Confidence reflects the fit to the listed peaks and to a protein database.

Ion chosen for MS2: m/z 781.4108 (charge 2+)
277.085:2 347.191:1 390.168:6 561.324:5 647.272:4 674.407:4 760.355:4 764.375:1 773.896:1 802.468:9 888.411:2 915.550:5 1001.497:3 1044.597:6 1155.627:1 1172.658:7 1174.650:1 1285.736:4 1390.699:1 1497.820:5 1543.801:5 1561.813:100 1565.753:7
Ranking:
1. M(ox)EIQEIQLK(hib)EAK, 50%
2. M(ox)ELQEIQLK(hib)EAK, 40%
Measured neutral mass: 1560.807 Da
Interpreted peaks (best match):
277.085	b2
347.191	y3
390.168	b3
561.324	y4
647.272	b5
674.407	y5
760.355	b6
802.468	y6
888.411	b7
915.550	y7
1001.497	b8
1044.597	y8
1155.627	y9-NH3
1172.658	y9
1285.736	y10
1561.813	parent

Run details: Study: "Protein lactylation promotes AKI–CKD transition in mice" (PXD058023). Origin (species): Mus musculus. Recorded for this sample: material: kidney. Proteins were cut into peptides with trypsin. The instrument used was timsTOF Pro. Multiply charged fragments may be listed at their singly charged m/z, since the data were charge-deconvoluted.